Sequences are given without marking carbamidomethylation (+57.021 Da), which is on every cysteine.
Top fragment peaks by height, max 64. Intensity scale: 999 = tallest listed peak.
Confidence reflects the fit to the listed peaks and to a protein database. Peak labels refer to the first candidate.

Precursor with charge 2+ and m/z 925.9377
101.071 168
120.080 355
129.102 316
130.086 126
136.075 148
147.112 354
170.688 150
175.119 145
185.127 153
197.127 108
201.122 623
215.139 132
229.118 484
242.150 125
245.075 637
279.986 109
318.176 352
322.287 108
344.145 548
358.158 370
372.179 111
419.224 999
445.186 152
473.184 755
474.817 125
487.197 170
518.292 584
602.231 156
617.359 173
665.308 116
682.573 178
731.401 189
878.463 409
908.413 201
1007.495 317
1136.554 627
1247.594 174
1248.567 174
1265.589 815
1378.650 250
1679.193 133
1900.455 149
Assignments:
147.112	y(1) +K
318.176	y(3) +GN
419.224	y(4) +T
518.292	y(5) +V
617.359	y(6) +V
731.401	y(7) +N
878.463	y(8) +F
1136.554	y(10) +EE
1265.589	y(11) +E
229.118	b(2) +DL
344.145	b(3) +D
473.184	b(4) +E
129.102	y(1)-H2O
130.086	y(1)-NH3
1247.594	y(11)-H2O
1248.567	y(11)-NH3
201.122	a(2)
245.075	internal-DE
358.158	internal-LDE
120.080	imm. F
Interpretation: DLDELEEEFNVVTGNK
Reliability: confident
Elemental formula: C79H123N19O32 | Calculated mass: 1849.8582 Da | Precursor error: +1.5 ppm | Intensity explained: 73% | Bond coverage: 12 of 15

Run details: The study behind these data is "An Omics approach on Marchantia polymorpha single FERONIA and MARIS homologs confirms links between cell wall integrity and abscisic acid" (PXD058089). Sample organism: Marchantia polymorpha. The sample: run type: fraction series; material: thallus with rhizoids; pooled conditions: Tak-1, Tak-2, Mpfer-1, Mpmri-1; extract: strong cation exchange fractionation; fraction: SCX fraction 5. The digesting enzyme was trypsin. These are HCD spectra acquired on Q Exactive Plus.